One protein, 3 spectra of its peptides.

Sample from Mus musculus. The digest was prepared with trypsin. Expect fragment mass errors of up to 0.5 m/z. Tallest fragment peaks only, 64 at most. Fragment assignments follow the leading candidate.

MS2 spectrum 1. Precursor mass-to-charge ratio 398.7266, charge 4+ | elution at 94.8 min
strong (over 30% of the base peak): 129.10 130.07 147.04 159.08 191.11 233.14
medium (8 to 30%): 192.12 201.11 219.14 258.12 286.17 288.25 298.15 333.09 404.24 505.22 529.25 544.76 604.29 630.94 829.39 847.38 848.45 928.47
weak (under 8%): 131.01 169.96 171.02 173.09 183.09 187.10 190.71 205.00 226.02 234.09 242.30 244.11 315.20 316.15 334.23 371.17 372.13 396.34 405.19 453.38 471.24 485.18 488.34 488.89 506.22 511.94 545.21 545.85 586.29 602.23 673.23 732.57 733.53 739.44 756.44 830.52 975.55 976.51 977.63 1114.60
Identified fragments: 147.04 = y_1, 333.09 = y_2, 404.24 = y_3, 505.22 = y_4, 604.29 = y_5, 847.38 = y_7, 975.55 = y_8, 602.23 = y_10^2, 630.94 = y_11^2, 219.14 = b_2, 129.10 = y_1-H2O, 316.15 = y_2-NH3, 829.39 = y_7-H2O, 201.11 = b_2-H2O, 371.17 = b_4-H2O, 191.11 = a_2, 544.76 = y_9^2 or b_10^2, 159.08 = immonium W, 405.19 = y_3 M+1, 830.52 = y_7-H2O M+1, 976.51 = y_8 M+1
Proposed sequence: AFIGDIKDKVTAWK
Est. probability: 99%

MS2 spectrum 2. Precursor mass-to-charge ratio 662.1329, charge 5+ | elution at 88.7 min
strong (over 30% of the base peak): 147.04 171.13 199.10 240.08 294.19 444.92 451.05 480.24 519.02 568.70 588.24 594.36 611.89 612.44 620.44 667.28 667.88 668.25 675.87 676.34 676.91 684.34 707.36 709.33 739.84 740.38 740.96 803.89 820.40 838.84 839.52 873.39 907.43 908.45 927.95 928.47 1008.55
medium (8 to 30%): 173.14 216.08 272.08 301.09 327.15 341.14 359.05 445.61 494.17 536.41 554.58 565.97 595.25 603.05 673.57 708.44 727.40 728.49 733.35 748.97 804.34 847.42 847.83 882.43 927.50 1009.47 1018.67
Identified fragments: 147.04 = y_1, 294.19 = y_2, 480.24 = y_4, 594.36 = y_5, 707.36 = y_6, 820.40 = y_7, 907.43 = y_8, 1008.55 = y_9, 727.40 = y_13^2, 519.02 = b_9^2, 611.89 = b_11^2, 675.87 = b_12^2, 803.89 = b_14^2, 536.41 = b_14^3, 847.83 = b_15^2, 927.95 = b_16^2, 1018.67 = b_9-H2O, 595.25 = y_5 M+1, 708.44 = y_6 M+1, 908.45 = y_8 M+1, 1009.47 = y_9 M+1
Proposed sequence: KGHVLFRPTVSQQQSC[Carbamidomethyl]PTC[Carbamidomethyl]STSLLNGEFK
Est. probability: 99%

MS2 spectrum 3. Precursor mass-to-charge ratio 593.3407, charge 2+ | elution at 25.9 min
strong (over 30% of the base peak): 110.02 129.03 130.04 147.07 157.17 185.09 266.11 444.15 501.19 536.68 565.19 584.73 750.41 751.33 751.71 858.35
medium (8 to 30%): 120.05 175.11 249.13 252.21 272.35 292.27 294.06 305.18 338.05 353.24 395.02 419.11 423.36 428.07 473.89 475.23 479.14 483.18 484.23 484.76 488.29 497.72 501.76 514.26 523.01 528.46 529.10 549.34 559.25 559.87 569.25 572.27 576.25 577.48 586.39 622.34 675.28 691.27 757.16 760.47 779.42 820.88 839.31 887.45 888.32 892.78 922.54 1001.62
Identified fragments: 147.07 = y_1, 294.06 = y_2, 395.02 = y_3, 622.34 = y_5, 750.41 = y_6, 887.45 = y_7, 444.15 = y_7^2, 1001.62 = y_8, 501.19 = y_8^2, 536.68 = y_9^2, 185.09 = b_2, 129.03 = y_1-H2O, 419.11 = b_4-NH3, 157.17 = a_2, 584.73 = prec-H2O^2, 110.02 = immonium H, 120.05 = immonium F
Proposed sequence: IANHKLNTFK
Est. probability: 99%

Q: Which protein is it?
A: Inter-alpha-trypsin inhibitor heavy chain H1 (Itih1, Q61702).

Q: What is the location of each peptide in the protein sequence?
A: AFIGDIKDKVTAWK (105-118), KGHVLFRPTVSQQQSCPTCSTSLLNGEFK (226-254), IANHKLNTFK (512-521).

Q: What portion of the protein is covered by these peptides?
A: Coverage: 53 of 907 residues, 6%.